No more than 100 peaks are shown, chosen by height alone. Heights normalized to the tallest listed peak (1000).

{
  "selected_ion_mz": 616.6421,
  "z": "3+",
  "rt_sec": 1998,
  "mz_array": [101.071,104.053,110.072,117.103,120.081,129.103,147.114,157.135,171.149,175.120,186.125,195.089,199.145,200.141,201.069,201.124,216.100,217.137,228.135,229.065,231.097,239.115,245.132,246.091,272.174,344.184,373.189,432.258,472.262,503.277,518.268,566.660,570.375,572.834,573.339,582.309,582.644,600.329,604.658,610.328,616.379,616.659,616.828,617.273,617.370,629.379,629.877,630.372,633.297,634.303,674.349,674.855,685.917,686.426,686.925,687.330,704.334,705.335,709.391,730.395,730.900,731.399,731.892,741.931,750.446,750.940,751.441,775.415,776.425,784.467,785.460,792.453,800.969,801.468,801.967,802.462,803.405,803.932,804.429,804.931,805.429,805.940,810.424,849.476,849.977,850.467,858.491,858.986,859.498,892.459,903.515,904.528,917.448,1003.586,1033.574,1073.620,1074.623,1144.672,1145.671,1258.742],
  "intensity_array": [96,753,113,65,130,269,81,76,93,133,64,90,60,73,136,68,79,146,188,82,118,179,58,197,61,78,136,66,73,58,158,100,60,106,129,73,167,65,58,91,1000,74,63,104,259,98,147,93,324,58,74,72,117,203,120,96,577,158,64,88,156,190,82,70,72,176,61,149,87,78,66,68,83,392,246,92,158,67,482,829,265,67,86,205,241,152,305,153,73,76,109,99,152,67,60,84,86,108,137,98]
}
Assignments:
* 175.120 = y1
* 518.268 = y5
* 633.297 = y6
* 704.334 = y7
* 803.405 = y8
* 917.448 = y9
* 245.132 = b2
* 373.189 = b3
* 472.262 = b4
* 582.309 = b5-H2O
* 217.137 = a2
* 101.071 = imm(Q)
* 104.053 = imm(M)
* 634.303 = y6 M+1
* 705.335 = y7 M+1
Putative IDs:
1) MIQVQSMLNVADNTGAR (99%)
Mods: none; Elemental formula: C75H130N24O26S2; Theoretical neutral mass: 1846.9030 Da; Error: +0.8 ppm; Matched intensity: 21%; From protein: Large ribosomal subunit protein uL14 (rplN, A0A1M6G8W2); Order not shown by the fragments: M1-I2, Q5-L8, N13-A16

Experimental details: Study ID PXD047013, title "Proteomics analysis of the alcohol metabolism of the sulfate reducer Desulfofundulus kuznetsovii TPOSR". The biological source of the sample is Desulfofundulus sp. TPOSR. Conditions of this sample: strain: TPOSR (DSM 110707); genome: GCF_011393055.1; material: cells; treatment: lactate (20 mM) as electron donor; time: mid-exponential phase. Proteins were proteolysed with trypsin. For these measurements the instrument was Orbitrap Exploris 480 and fragmentation was done by HCD.